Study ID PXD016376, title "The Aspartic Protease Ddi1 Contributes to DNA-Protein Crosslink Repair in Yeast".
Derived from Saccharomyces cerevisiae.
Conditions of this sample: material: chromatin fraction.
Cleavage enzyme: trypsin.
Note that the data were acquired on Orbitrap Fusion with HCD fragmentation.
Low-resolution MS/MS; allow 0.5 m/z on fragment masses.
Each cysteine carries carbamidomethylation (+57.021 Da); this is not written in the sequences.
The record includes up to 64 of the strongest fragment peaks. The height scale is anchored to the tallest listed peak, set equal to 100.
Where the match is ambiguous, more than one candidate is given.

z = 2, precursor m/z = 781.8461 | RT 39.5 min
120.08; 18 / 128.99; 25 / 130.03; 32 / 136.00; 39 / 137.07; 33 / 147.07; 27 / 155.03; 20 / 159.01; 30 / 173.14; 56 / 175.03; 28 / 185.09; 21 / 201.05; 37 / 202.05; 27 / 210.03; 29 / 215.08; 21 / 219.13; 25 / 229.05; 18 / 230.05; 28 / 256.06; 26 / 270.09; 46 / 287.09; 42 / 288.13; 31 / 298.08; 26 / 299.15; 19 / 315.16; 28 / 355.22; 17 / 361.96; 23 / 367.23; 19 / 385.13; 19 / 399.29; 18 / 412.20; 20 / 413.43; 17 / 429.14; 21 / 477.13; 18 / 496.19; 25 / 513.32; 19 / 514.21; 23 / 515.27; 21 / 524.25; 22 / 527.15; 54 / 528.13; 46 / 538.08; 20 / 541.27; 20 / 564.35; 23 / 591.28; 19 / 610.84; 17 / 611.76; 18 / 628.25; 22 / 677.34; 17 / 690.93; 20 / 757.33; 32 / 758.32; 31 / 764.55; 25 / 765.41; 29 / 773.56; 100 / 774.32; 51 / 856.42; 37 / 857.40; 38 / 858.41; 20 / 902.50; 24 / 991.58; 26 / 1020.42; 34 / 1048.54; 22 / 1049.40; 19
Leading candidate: QWNDYVEDQETK(+8)
How sure: 99%
PTMs: a heavy SILAC label on K12 | Chemical formula: C61[13C]6H95N15[15N]2O26 | Share of listed intensity explained: 27% | Backbone bonds with an ion: 9 of 11 | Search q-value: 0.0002 | From protein: Uncharacterized protein YCR016W (YCR016W, P25617) | Location: 201-212 | Species: Saccharomyces cerevisiae | Order not shown by the fragments: Q1-W2, D4-Y5
Peak identities: 527.15: b4-17; 287.09: a2; 136.00: imm. Y; 856.42: y7; 757.33: y6; 159.01: imm. W; 315.16: b2; 298.08: b2-17; 256.06: y2; 496.19: y4-17; 628.25: y5; 429.14: b3; 155.03: y1; 412.20: b3-17; 513.32: y4; 385.13: y3; 367.23: y3-18